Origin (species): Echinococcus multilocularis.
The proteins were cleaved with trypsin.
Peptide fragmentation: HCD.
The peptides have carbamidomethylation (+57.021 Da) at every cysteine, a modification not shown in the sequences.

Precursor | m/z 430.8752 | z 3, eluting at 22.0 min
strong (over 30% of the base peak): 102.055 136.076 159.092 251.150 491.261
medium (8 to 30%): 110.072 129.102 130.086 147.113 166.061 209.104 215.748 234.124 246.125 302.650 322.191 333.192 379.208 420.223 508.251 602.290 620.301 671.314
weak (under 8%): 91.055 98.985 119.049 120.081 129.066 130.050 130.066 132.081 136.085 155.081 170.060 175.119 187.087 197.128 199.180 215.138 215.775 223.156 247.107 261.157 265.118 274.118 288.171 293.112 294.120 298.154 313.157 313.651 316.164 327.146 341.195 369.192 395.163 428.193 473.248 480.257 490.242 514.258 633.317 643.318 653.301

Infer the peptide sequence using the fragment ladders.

Neutral mass 1289.604 Da (precursor m/z 430.8752, 3+).

y series | from C-terminus | start H2O + H+ (19.018):
y1 147.113: +128.095 = K
y2 333.192: +186.079 = W
y3 420.223: +87.031 = S
y4 491.261: +71.038 = A
y5 620.301: +129.040 = E
Final y -> MH+: 670.31 = unidentified residues

b series, N-terminal end first, starting from the mass of a proton (1.007):
b2 251.150: +250.143 = a gap (could be H + L/I, in either order)
b? 379.208: +128.058 = a gap (could be Q, or A + G, in either order)
b? 508.251: +129.043 = E
b? 671.314: +163.063 = Y

Combined: [gap 250.143][gap 128.058]EYEASWK. These steps give only the mass of each gap.

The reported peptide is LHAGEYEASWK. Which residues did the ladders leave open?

250.143 Da is LH, whose residues add up to 250.143.
128.058 Da is AG, whose residues add up to 128.059.
Calculated mass 1289.604 Da; observed 1289.604 Da.

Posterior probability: 0.99
Labelled peaks:
| m/z | ion |
|---|---|
| 102.055 | E immonium |
| 110.072 | H immonium |
| 129.066 | int AG |
| 129.102 | y1-18 |
| 130.086 | y1-17 |
| 136.076 | Y immonium |
| 147.113 | y1 |
| 159.092 | W immonium |
| 209.104 | int HA |
| 223.156 | a2 |
| 246.125 | int SW-28 |
| 251.150 | b2 |
| 265.118 | int EY-28 |
| 274.118 | int SW |
| 293.112 | int EY |
| 316.164 | y2-17 |
| 333.192 | y2 |
| 379.208 | b4 |
| 395.163 | int HAGE |
| 420.223 | y3 |
| 473.248 | y4-18 |
| 480.257 | a5 |
| 490.242 | b5-18 |
| 491.261 | y4 |
| 508.251 | b5 |
| 602.290 | y5-18 |
| 620.301 | y5 |
| 643.318 | a6 |
| 653.301 | b6-18 |
| 671.314 | b6 |